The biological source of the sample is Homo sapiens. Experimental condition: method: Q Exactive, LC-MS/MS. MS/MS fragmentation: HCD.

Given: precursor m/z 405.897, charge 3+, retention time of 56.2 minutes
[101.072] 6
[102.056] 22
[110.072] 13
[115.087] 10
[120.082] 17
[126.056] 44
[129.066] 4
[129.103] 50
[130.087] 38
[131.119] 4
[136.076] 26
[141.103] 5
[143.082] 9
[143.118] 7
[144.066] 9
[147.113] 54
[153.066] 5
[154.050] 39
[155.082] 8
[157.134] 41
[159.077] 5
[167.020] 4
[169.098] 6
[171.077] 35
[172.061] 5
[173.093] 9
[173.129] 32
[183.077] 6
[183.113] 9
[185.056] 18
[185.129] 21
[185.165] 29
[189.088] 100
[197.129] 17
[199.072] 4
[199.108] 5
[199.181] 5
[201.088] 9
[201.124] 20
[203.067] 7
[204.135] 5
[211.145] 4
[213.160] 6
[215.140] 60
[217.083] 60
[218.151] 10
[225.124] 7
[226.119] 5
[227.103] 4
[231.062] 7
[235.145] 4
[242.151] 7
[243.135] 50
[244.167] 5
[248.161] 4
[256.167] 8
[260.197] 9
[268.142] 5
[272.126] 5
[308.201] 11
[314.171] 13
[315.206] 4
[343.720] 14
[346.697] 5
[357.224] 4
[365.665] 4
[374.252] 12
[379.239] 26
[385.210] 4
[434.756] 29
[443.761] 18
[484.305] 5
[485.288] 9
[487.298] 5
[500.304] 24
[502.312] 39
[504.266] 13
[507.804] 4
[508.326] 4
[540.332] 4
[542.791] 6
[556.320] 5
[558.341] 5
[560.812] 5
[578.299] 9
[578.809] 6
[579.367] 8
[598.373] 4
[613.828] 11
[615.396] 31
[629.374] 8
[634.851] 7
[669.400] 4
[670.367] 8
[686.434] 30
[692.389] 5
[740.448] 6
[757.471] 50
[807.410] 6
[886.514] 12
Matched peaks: imm(Q) (101.072), imm(E) (102.056), int(AA-CO) (115.087), y1-H2O (129.103), y1-NH3 (130.087), int(AA) (143.082), y1 (147.113), int(AL-CO) (157.134), int(EA-CO) (173.093), int(EA-H2O) (183.077), int(AL) (185.129), a2 (189.088), b2-H2O (199.072), int(EA) (201.088), y2-NH3 (201.124), int(EL-CO) (215.140), b2 (217.083), y2 (218.151), int(EL-H2O) (225.124), int(LQ) (242.151), int(EL) (243.135), int(AAL) (256.167), int(EAA) (272.126), y5++ (308.201), int(LEA) (314.171), y6++ (343.720), y3-NH3 (357.224), y3 (374.252), y7++ (379.239), int(LEAA) (385.210), y8-H2O++ (434.756), y8++ (443.761), y4-H2O (484.305), y4-NH3 (485.288), y9++ (500.304), y4 (502.312), y5-NH3 (598.373), y5 (615.396), y6-NH3 (669.400), y6 (686.434), y7-NH3 (740.448), y7 (757.471), y8 (886.514)
Putative peptide: SELEAALQRAK
Confidence: firm, 99%
Chemical formula: C51H90N16O18 | Matched intensity: 63% | Cleavages seen: 9 of 10 | Species: Homo sapiens | Measured neutral mass: 1214.669 Da | Residues the ladder does not order: S1-E2